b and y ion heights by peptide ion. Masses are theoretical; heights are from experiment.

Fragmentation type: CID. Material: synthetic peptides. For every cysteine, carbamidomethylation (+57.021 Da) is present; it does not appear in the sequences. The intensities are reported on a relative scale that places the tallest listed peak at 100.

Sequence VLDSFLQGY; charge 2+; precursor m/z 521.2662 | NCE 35
182.081	28	y1
213.160	5	b2
239.103	60	y2
328.187	10	b3
367.161	62	y3
415.219	22	b4
480.245	63	y4
562.287	47	b5
627.314	20	y5
675.371	77	b6
714.346	10	y6
803.430	100	b7
829.373	5	y7
860.451	28	b8

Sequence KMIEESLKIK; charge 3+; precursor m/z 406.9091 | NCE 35
130.575	6	b2(2+)
147.113	6	y1
187.117	2	b3(2+)
251.192	4	y4(2+)
260.197	8	y2
294.708	42	y5(2+)
359.229	19	y6(2+)
373.227	6	b3
388.292	27	y3
416.218	4	b7(2+)
423.750	4	y7(2+)
480.265	35	b8(2+)
501.376	12	y4
502.269	17	b4
536.807	21	b9(2+)
545.812	100	y9(2+)
588.408	15	y5
631.312	8	b5
717.451	6	y6
718.344	6	b6
831.428	2	b7
846.493	8	y7

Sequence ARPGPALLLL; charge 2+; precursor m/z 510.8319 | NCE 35
228.146	4	b2
245.186	8	y2
358.270	2	y3
388.742	17	b8(2+)
445.285	100	b9(2+)
663.394	5	b7
776.478	20	b8
793.518	9	y8
889.562	5	b9